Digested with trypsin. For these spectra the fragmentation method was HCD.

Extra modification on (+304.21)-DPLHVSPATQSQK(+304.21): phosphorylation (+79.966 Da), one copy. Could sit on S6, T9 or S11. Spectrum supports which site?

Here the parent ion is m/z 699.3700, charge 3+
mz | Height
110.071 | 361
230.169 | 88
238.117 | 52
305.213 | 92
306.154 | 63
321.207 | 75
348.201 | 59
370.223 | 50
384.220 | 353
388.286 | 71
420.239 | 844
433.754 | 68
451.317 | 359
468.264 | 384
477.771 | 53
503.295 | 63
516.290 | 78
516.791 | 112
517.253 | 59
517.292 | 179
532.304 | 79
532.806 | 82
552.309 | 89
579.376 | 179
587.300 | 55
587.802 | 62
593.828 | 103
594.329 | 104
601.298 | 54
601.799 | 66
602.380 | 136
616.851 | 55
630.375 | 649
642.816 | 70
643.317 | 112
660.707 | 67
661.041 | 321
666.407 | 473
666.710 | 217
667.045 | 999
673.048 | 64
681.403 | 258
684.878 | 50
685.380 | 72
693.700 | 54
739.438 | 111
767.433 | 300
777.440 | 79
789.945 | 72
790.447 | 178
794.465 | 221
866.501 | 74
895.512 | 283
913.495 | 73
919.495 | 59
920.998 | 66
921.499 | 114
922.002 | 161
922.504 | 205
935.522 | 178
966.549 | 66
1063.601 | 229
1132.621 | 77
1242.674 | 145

y7++ at 532.304, y5 at 895.512 and y7 at 1063.601 can be explained by S6 but not by T9. Compatible with y3 at 666.407, y5 at 895.512 and y7 at 1063.601: S6. Not compatible: S11. (+304.21)-DPLHVS(+79.97)PATQSQK(+304.21), modified at S6.

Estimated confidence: 99%
Explained peaks: Imm-H (110.071) | whole tag (305.213) | PLH internal (348.201) | b4++ (384.220) | b1 (420.239) | b5++ (433.754) | y1 (451.317) | b6-H3PO4++ (468.264) | b7-H3PO4++ (516.791) | b6++ (517.253) | b2 (517.292) | y7++ (532.304) | y7++ M+1 (532.806) | b8-H3PO4++ (552.309) | y2 (579.376) | b8++ (601.298) | b8++ M+1 (601.799) | a3 (602.380) | b3 (630.375) | b9-H2O++ (642.816) | y3 (666.407) | precursor-H3PO4+++ (666.710) | y10-H3PO4++ (684.878) | y10-H3PO4++ M+1 (685.380) | precursor-NH3+++ (693.700) | a4 (739.438) | b4 (767.433) | y4-NH3 (777.440) | y12-H3PO4++ (789.945) | y4 (794.465) | b5 (866.501) | y5 (895.512) | b6-H3PO4 (935.522) | y6 (966.549) | y7 (1063.601) | y8-H3PO4 (1132.621)